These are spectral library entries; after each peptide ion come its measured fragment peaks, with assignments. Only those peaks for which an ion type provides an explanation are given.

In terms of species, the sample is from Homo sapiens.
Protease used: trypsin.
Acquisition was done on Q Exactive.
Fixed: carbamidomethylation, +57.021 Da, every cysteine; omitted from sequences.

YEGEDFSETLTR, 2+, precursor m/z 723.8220
136.076  3 imm(Y)
175.119  1 y1
265.118  6 a2
293.114  3 b2
350.135  2 b3
490.301  3 y4
706.377  20 y6
853.449  25 y7
968.469  29 y8
1154.535  100 y10
Estimated probability: 0.99

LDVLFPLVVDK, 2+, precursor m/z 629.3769
120.081  4 imm(F)
185.164  2 internal VL-CO
201.123  4 a2
211.144  4 internal PL
213.159  2 internal VL
229.118  10 b2
233.164  3 internal LF-CO
261.160  2 internal LF
262.140  2 y2
310.211  13 internal PLV
328.186  17 b3
358.211  3 internal LFP
361.208  8 y3
409.283  9 internal PLVV
457.279  3 internal VLFP
460.279  7 y4
524.305  8 internal PLVVD
670.411  73 y6
817.481  100 y7
930.561  40 y8
Estimated probability: 0.99

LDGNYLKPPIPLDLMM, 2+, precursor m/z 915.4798
136.075  1 imm(Y)
183.149  2 internal PI-CO
211.144  1 internal PI
229.120  3 b2
281.097  3 y2
287.099  1 internal DGN
308.197  6 internal PPI
326.171  29 internal PLD
335.136  2 internal GNY
382.167  1 b4-H2O
400.182  3 b4
436.291  9 internal LKPP
439.255  18 internal IPLD
448.220  2 internal GNYL
450.161  3 internal DGNY
518.332  3 internal PPIPL
535.252  4 a5
546.219  9 b5-NH3
563.244  15 b5
570.294  4 internal PLDLM
633.360  33 internal PPIPLD
648.336  5 a6
659.301  6 b6-NH3
676.336  7 b6
719.349  14 y6
1026.532  76 y9
1111.617  100 b10
1436.792  38 b13
Estimated probability: 0.99

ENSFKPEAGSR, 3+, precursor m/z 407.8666
120.081  1 imm(F)
175.119  3 y1
226.082  4 b2-H2O
262.151  1 y2
308.657  2 y6++
319.172  5 y3
372.705  8 y7++
390.210  15 y4
501.243  5 y5-H2O
519.253  4 y5
616.305  100 y6
Estimated probability: 0.99